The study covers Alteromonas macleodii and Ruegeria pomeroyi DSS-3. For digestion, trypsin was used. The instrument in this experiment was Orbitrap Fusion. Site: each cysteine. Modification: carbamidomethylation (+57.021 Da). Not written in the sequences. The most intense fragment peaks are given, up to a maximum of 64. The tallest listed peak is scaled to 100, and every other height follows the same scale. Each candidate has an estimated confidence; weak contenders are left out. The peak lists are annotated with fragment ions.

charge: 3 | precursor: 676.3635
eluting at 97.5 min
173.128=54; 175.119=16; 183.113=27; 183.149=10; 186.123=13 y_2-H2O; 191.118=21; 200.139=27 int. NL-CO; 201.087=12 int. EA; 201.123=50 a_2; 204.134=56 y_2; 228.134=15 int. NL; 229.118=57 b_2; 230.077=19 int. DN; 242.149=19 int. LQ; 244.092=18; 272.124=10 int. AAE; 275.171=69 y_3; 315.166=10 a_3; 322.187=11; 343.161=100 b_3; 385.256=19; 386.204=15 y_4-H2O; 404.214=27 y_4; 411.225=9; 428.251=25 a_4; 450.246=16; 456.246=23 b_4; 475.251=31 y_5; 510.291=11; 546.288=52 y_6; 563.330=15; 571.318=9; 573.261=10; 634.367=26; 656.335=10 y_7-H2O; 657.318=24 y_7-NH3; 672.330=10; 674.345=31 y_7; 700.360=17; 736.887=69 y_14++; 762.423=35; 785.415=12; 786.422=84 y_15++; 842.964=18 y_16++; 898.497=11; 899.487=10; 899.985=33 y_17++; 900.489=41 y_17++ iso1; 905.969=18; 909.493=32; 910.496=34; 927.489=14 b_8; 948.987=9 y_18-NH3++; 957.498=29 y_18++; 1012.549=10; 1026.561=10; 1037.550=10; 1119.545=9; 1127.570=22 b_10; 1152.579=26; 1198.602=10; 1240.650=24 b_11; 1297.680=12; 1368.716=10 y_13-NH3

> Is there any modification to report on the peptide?
No.

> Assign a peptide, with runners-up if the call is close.
1) LDNLVSEREALLQAAEAGK	99%
Probable co-eluting peptide: AFGTELGRDATPLEADLPR, charge 3, m/z 677.02; its peaks: 175.119 y_1; 385.256 y_3; 571.318 y_5; 700.360 y_6; 910.496 y_8; 1119.545 b_11